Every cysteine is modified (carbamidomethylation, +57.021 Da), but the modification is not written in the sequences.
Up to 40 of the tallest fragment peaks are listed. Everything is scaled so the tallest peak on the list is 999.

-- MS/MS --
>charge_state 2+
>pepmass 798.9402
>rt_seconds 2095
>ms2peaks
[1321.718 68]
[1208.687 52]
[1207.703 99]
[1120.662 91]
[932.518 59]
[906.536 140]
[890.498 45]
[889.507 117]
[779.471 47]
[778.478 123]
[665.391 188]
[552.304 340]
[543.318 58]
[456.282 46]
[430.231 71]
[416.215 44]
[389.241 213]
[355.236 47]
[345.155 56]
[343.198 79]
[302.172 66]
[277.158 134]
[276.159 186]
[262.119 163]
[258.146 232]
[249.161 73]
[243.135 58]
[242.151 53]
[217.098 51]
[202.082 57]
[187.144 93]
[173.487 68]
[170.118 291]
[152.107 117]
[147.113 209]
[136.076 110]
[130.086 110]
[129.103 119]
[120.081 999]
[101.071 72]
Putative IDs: {"GAFNSK(hib)QLLYLEK": "90%"}
Modifications: hydroxyisobutyrylation on K6 | Molecular formula: C74H117N17O22 | Intensity explained: 83% | Backbone bonds with an ion: 9 of 12 | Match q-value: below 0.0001 | Stretches of unproven order: G1-N4
Assigned peaks: 101.071 (a2) | 120.081 (imm(F)) | 129.103 (y1-H2O) | 130.086 (y1-NH3) | 136.076 (imm(Y)) | 147.113 (y1) | 202.082 (int NS) | 242.151 (int QL) | 243.135 (int LE) | 249.161 (int LY-CO) | 258.146 (y2-H2O) | 262.119 (int FN) | 276.159 (y2) | 277.158 (int LY) | 302.172 (int SK(hib)) | 343.198 (int K(hib)Q) | 355.236 (int QLL) | 389.241 (y3) | 416.215 (int NSK(hib)) | 430.231 (int SK(hib)Q) | 456.282 (int K(hib)QL) | 543.318 (int SK(hib)QL) | 552.304 (y4) | 665.391 (y5) | 778.478 (y6) | 889.507 (y7-NH3) | 906.536 (y7) | 1120.662 (y8) | 1207.703 (y9) | 1321.718 (b11)

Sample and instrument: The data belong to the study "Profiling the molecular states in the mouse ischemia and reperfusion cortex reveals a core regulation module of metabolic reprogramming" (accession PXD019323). Source species: Mus musculus. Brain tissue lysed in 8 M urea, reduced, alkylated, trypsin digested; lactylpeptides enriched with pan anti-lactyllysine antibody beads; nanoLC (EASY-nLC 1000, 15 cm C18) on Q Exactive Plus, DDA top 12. Digestion protease: trypsin. The fragmentation method was HCD, and the measurements were made on Q Exactive Plus.